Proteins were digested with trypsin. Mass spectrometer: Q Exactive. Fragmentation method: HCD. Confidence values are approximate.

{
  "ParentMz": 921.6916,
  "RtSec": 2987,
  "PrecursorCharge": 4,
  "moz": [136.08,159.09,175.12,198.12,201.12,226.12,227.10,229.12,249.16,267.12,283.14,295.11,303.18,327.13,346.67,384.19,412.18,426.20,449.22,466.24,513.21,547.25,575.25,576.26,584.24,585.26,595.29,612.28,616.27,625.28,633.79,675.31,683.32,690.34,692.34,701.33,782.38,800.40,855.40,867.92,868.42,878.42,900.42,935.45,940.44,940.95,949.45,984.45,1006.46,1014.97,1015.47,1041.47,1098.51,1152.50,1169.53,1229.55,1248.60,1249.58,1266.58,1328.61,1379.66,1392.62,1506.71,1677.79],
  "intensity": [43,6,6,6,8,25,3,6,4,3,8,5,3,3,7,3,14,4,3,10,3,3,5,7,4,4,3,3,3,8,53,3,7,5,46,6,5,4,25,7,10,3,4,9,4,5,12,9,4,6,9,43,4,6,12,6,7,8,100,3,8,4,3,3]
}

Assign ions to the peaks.
136.08 (immonium Y), 159.09 (immonium W), 175.12 (y1), 198.12 (internal-PQ-CO), 201.12 (a2), 226.12 (internal-PQ), 227.10 (internal-PE), 229.12 (b2), 267.12 (internal-YM-CO), 283.14 (internal-PQG), 295.11 (internal-YM), 303.18 (y2), 346.67 (y5^2), 412.18 (internal-PQGE), 426.20 (b5-H2O), 449.22 (y3-NH3), 466.24 (y3), 575.25 (internal-PQGEY), 576.26 (y9-H2O^2), 585.26 (y9^2), 595.29 (y4), 612.28 (b6-H2O), 625.28 (y10-NH3^2), 633.79 (y10^2), 675.31 (y5-NH3), 683.32 (b7-H2O), 690.34 (y11^2), 692.34 (y5), 701.33 (b7), 782.38 (b8-H2O), 800.40 (b8), 855.40 (y6), 867.92 (b16^2), 868.42 (b16^2+i), 940.44 (b17-H2O^2), 940.95 (b17-H2O^2+i), 949.45 (b17^2), 984.45 (y7), 1006.46 (b18-NH3^2), 1014.97 (b18^2), 1015.47 (b18^2+i), 1041.47 (y8), 1152.50 (y9-NH3), 1169.53 (y9), 1248.60 (b11), 1266.58 (y10), 1379.66 (y11), 1677.79 (b15)

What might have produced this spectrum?
* VEGGTWAVYERPNFAGYMYILPQGEYPEYQR | 0.99